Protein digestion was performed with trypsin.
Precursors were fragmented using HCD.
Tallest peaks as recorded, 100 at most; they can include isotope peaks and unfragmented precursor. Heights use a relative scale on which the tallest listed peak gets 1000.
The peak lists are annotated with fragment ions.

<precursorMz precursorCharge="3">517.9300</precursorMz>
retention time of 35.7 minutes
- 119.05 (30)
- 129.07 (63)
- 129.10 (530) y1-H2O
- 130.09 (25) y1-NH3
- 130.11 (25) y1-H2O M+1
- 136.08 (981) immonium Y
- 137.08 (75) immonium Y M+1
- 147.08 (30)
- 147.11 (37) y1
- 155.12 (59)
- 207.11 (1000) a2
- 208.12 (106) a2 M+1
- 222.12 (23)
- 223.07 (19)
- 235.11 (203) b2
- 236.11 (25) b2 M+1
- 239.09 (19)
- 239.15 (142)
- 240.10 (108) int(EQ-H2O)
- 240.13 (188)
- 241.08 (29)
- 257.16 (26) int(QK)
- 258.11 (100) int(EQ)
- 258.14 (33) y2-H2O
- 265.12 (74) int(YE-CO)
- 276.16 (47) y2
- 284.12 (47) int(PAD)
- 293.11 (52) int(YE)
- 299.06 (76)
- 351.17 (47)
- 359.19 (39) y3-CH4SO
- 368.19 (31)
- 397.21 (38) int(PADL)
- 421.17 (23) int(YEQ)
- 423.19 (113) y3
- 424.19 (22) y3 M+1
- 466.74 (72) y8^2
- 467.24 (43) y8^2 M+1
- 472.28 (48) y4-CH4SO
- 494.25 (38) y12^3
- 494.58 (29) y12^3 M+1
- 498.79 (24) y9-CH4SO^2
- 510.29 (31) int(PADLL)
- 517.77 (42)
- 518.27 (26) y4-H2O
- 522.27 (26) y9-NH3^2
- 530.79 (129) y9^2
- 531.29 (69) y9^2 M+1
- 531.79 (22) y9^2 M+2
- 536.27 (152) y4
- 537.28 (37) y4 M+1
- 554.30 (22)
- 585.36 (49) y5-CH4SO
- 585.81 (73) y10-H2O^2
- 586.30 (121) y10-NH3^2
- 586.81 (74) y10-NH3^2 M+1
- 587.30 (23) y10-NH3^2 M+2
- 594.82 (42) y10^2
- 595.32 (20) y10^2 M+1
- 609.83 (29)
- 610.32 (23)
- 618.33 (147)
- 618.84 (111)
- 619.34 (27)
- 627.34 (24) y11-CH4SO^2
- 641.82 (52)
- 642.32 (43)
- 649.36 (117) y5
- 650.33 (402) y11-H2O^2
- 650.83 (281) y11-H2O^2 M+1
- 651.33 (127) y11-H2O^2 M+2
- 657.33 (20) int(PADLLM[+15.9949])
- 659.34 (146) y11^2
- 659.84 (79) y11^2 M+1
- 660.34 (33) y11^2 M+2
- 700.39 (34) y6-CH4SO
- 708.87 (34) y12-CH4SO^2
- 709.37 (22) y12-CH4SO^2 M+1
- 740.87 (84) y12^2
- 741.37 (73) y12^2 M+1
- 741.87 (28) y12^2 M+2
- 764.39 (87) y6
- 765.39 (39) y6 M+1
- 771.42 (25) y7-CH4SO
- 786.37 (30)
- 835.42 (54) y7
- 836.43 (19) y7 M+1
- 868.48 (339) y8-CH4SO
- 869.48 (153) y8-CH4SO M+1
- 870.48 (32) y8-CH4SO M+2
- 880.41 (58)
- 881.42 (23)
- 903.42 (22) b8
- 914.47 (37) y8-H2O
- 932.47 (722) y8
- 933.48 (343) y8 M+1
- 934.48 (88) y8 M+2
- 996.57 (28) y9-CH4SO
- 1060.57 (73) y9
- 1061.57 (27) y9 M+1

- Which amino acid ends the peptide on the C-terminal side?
  That is lysine (K).

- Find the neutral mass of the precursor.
  1550.768 Da = 3 × (m/z − 1.00728).

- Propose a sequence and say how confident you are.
  AYEQKPADLLM[+15.9949]EK - almost certain